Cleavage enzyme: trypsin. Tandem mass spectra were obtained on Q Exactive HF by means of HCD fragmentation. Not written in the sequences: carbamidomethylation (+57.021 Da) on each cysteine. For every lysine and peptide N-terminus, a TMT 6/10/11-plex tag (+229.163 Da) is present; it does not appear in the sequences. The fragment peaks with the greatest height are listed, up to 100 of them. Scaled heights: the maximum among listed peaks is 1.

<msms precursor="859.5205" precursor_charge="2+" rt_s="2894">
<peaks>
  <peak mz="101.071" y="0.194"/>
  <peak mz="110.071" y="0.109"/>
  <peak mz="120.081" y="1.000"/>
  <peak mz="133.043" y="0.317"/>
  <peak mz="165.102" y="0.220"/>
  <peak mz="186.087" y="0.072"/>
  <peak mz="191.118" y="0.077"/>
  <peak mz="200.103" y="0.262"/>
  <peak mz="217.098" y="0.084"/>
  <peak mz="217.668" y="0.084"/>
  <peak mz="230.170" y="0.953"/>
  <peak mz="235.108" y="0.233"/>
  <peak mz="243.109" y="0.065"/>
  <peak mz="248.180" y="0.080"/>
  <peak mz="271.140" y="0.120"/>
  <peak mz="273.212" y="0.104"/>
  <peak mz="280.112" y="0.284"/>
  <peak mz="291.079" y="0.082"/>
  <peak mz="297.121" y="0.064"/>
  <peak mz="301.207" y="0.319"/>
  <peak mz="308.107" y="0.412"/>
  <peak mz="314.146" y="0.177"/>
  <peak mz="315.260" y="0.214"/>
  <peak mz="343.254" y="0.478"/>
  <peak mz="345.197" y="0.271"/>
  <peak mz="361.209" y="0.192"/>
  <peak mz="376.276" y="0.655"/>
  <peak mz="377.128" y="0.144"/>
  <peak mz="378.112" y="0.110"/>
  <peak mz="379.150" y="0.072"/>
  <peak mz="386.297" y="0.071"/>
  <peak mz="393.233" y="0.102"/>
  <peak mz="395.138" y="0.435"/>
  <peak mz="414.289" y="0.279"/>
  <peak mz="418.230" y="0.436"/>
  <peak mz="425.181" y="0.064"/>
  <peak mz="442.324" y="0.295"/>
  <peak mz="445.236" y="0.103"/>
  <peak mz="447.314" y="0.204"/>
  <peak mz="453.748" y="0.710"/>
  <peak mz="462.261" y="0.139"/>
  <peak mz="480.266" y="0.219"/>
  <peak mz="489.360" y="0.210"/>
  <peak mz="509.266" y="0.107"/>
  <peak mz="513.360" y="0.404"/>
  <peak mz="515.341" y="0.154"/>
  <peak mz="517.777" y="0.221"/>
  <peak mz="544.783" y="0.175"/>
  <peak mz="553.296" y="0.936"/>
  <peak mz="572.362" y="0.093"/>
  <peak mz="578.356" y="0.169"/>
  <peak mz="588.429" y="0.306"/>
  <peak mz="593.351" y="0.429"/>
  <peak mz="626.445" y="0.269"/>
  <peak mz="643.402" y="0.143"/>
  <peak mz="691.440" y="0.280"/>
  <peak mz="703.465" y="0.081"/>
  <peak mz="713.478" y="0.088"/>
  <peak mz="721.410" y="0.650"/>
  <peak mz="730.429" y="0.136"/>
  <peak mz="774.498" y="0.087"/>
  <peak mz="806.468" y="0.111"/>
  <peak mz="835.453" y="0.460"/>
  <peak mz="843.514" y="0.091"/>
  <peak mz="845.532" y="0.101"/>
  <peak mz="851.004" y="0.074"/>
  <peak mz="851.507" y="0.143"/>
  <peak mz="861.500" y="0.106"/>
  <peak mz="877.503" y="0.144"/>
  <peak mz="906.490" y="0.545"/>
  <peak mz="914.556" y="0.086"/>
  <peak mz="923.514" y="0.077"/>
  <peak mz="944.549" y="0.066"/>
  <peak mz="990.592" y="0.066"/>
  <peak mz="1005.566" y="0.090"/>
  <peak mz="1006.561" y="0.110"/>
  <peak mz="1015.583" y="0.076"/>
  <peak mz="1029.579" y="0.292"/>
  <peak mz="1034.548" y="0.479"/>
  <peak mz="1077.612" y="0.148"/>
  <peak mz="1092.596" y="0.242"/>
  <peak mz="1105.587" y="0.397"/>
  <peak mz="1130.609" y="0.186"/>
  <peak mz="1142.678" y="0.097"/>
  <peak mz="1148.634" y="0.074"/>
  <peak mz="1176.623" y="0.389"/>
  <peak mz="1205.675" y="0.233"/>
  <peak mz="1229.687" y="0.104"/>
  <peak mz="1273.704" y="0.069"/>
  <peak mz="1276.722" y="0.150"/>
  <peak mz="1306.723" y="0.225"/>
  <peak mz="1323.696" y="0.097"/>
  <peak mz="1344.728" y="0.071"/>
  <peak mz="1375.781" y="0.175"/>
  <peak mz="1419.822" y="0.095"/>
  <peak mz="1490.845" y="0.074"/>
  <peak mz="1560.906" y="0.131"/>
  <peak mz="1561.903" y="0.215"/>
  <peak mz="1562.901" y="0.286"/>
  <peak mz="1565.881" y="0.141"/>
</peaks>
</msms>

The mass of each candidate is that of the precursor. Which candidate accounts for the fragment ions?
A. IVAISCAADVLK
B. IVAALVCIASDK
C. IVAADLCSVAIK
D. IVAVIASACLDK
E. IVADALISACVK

A fits best. The b and y ions that match come to 19 for A, 7 for B, 9 for C, 8 for D and 7 for E.

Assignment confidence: confident
Assigned peaks:
cleaved tag	230.170
y1	376.276
b1	343.254
b3	513.360
Imm-C(cam)	133.043
y3	588.429
b2	442.324
b4	626.445
y8	1092.596
y9	1205.675
a1	315.260
y2	489.360
b9	1130.609
y11	1375.781
y10	1276.722
precursor-NH3²⁺ M+1	851.507
y7 M+1	1006.561
b10	1229.687
y6	845.532
y7	1005.566
b5	713.478
y5	774.498
b8	1015.583
precursor-NH3²⁺	851.004
b7	944.549
Apparently also in the isolation window: AITGASLADIMAK (2+), giving y2 447.314, b3 515.341, b4 572.362, y3 578.356, b5 643.402, y4 691.440, b6 730.429, y5 806.468, b7 843.514, y6 877.503, b8 914.556, y7 990.592, b9 1029.579, b11 1273.704, y11 1306.723